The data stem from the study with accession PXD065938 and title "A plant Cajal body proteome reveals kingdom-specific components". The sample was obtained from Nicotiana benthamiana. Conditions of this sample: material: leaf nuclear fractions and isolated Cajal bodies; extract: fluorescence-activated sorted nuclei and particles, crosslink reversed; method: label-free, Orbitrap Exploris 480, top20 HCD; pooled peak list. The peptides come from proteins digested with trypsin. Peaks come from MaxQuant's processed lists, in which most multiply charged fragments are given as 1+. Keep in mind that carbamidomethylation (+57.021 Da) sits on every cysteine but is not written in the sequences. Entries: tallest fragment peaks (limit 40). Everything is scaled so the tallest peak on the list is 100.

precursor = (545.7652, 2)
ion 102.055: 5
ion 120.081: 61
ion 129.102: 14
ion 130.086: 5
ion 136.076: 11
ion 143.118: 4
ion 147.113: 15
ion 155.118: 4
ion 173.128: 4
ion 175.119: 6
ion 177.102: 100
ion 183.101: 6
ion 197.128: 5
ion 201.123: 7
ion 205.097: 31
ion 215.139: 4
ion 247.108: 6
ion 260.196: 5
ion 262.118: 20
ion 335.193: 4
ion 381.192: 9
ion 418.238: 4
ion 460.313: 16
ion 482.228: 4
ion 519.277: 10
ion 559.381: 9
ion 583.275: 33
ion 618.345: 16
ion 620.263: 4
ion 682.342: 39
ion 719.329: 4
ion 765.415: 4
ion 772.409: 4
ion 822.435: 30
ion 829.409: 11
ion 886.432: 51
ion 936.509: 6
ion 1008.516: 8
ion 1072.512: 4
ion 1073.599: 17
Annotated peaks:
147.113 → y1
335.193 → y3
482.228 → y4
583.275 → y5
682.342 → y6
829.409 → y7
886.432 → y8
205.097 → b2
262.118 → b3
129.102 → y1-H2O
130.086 → y1-NH3
519.277 → y5-CH4SO
618.345 → y6-CH4SO
765.415 → y7-CH4SO
822.435 → y8-CH4SO
177.102 → a2
173.128 → internal VT-CO
201.123 → internal VT
120.081 → Imm-F
Peptide call: GFGFVTM(+15.99)STK, 0.99
Calculated mass: 1089.5165 Da; Bond coverage: 7 of 9; Neutral mass: 1089.516 Da; Order not fixed by the main ion series: G1-F2, S8-T9